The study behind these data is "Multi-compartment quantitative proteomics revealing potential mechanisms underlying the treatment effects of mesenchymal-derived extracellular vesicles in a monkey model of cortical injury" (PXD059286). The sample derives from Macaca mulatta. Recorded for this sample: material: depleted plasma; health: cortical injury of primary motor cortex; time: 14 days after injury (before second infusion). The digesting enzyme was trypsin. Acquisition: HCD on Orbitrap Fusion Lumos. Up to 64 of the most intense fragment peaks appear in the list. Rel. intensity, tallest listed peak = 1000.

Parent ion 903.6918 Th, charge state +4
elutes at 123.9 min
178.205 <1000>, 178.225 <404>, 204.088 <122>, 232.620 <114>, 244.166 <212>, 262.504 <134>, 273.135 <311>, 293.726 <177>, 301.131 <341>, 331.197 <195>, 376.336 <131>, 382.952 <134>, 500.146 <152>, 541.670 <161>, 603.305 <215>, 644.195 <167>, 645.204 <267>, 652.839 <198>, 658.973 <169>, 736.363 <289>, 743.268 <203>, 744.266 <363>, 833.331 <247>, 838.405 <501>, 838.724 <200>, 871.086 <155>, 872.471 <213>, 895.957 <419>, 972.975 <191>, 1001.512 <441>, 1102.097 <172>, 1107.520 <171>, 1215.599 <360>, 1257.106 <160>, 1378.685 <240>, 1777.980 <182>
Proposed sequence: HYFPRHPNVFGFC(cam)KADLFYDVEALDLESPK
Certainty: 90%
Mass error: +1.0 ppm
Explained intensity: 33%
Measured neutral mass: 3610.738 Da
Residues the ladder does not order: H1-Y2, F3-H6, P7-F18, D20-V21, A23-E27, P29-K30
Interpreted peaks: 244.17: y(2), 273.14: a(2), 301.13: b(2), 331.20: y(3), 838.41: b(6), 871.09: b(21)^3, 872.47: y(8), 1001.51: y(9), 1215.60: y(11), 1378.69: y(12)